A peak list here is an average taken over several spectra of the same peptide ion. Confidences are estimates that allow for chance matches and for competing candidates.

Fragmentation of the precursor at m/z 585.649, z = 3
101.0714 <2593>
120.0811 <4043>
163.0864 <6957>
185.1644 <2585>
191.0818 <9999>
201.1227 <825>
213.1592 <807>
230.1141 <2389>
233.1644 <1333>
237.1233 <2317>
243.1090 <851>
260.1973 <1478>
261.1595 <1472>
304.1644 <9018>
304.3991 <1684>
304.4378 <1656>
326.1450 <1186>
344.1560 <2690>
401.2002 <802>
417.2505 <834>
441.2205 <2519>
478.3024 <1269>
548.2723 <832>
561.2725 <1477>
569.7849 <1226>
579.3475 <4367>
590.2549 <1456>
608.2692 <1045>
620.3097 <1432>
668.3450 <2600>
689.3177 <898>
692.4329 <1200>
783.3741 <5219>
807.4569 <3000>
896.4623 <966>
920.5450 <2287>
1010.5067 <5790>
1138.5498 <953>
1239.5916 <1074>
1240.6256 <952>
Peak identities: imm(Q) (101.0714), imm(F) (120.0811), a2 (237.1233), y2 (260.1973), int. NQT-H2O (326.1450), int. NQT (344.1560), int. DITA (401.2002), y4 (478.3024), y5 (579.3475), b5-H2O (590.2549), b5 (608.2692), b6-H2O (689.3177), y6 (692.4329), y7 (807.4569), y8 (920.5450)
Candidates: {"TYNQTVQLDITAFLK": "near certain"}
Modified residues: none
Theoretical neutral mass: 1753.9251 Da
Bonds covered: 7 of 14
Order not shown by the fragments: T1-T5, V6-Q7, A12-F13, L14-K15

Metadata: The sample was obtained from Escherichia coli. Precursor fragmentation: HCD.